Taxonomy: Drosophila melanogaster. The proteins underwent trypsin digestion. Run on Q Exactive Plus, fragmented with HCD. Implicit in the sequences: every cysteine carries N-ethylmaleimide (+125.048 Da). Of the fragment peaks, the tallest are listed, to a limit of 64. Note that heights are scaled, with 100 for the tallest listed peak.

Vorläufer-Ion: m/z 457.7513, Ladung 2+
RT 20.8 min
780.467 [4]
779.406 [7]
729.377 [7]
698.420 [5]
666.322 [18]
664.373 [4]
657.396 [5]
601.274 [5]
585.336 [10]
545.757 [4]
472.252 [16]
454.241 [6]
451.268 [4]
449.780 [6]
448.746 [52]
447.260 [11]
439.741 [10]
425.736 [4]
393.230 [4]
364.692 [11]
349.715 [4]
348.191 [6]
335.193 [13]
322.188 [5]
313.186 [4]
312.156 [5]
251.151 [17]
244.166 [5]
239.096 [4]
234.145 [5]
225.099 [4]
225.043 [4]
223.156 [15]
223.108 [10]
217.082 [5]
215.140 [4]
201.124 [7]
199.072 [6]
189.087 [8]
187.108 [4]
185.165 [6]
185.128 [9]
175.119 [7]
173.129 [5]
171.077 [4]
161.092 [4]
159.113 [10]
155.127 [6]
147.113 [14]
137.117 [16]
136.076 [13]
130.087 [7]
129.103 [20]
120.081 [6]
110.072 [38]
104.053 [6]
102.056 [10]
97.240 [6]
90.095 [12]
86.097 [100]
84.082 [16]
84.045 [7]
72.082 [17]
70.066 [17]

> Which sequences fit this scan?
ESLLHTSK
Posterior probability: 0.99
Alternatives: none close

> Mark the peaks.
147.113 (y1); 234.145 (y2); 335.193 (y3); 472.252 (y4); 585.336 (y5); 698.420 (y6); 349.715 (y6(2+)); 393.230 (y7(2+)); 217.082 (b2); 129.103 (y1-H2O); 130.087 (y1-NH3); 454.241 (y4-H2O); 199.072 (b2-H2O); 312.156 (b3-H2O); 102.056 (a1); 189.087 (a2); 448.746 (p-H2O(2+)); 173.129 (internal-SL-CO); 201.124 (internal-SL); 223.156 (internal-LH-CO); 251.151 (internal-LH); 451.268 (internal-SLLH); 84.045 (imm. E-H2O); 84.082 (imm. K-NH3); 86.097 (imm. L/I); 110.072 (imm. H)

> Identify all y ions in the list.
y1, y2, y3, y4, y5, y6 and y7.

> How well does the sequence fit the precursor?
The calculated m/z equals 457.7507; accordingly, the error equals +1.3 ppm.

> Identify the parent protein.
RE12073p (Trabd, Q9VG01), residues 182 to 189.